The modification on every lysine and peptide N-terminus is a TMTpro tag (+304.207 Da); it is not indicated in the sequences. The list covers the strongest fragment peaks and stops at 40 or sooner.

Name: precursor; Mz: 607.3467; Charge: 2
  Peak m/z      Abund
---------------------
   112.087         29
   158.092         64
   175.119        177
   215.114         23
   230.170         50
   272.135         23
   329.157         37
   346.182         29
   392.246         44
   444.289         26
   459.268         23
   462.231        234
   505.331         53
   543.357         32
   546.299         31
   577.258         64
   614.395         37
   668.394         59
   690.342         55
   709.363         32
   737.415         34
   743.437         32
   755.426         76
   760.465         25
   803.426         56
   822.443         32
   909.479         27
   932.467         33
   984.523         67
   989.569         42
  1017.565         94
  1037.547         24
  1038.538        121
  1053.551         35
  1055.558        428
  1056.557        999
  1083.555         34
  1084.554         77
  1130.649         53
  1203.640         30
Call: SLYSLGGGR (prob. 0.99)
Modified residues: only the fixed ones
Calculated mass: 1212.6787 Da
Precursor error: +0.1 ppm
Bonds covered: 6 of 8
From protein: Keratin, type II cytoskeletal 71 (Krt71, Q9R0H5)
Protein positions: 46-54
Species: Mus musculus
Precursor neutral mass: 1212.679 Da
Stretches of unproven order: none
Peak labels: 175.119 (y1); 755.426 (b4); 158.092 (y1-NH3); 668.394 (b3); 505.331 (b2); 392.246 (b1); 329.157 (y4-NH3); 737.415 (b4-H2O); 709.363 (y7); 822.443 (y8); 546.299 (y6); 112.087 (imm. R-NH3); 346.182 (y4); 459.268 (y5); 272.135 (y3-NH3); 215.114 (y2-NH3)

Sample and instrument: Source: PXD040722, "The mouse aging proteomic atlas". Source species: Mus musculus. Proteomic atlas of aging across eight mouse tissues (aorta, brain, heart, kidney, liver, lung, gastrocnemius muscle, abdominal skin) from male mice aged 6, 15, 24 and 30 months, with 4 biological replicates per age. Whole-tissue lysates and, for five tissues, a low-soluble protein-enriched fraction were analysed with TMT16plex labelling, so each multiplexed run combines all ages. Sample conditions: strain: C57BL/6J; genotype: wild type; mixed in run: ages 6, 15, 24 and 30 months. Proteolytic enzyme: trypsin. The instrument used was Orbitrap Fusion Lumos.